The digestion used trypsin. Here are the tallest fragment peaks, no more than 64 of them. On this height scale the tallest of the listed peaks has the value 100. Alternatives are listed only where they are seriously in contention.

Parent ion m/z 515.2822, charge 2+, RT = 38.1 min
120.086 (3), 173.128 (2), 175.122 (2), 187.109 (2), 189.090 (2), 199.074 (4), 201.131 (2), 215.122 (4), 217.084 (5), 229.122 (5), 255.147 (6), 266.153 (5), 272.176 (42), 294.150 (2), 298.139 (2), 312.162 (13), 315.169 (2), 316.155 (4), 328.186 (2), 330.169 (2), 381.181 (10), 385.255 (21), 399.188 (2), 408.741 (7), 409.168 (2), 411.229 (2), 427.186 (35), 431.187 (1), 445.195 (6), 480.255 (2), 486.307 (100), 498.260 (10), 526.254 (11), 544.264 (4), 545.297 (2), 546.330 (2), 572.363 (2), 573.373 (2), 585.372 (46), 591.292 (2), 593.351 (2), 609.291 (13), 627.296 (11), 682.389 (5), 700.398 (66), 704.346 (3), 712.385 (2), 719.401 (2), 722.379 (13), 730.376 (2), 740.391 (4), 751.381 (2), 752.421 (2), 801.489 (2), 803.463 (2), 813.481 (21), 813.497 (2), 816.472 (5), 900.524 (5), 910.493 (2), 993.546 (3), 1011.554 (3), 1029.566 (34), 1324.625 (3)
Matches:
1) ESLDVTIPR [0.99]
Modifications: none
Molecular formula: C44H76N12O16
Precursor error: -0.4 ppm
Matched intensity: 77%
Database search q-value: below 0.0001
Order not shown by the fragments: none
Annotated peaks: 486.307 (y4), 700.398 (y6), 585.372 (y5), 272.176 (y2), 427.186 (b4-H2O), 1029.566 (precursor), 813.481 (y7), 385.255 (y3), 312.162 (b3-H2O), 526.254 (b5-H2O), 627.296 (b6-H2O), 445.195 (b4), 255.147 (y2-NH3), 217.084 (b2), 900.524 (y8), 229.122 (int(LD)), 682.389 (y6-H2O), 544.264 (b5), 316.155 (int(SLD)), 199.074 (b2-H2O), 740.391 (b7-H2O), 175.122 (y1), 189.090 (a2), 330.169 (b3)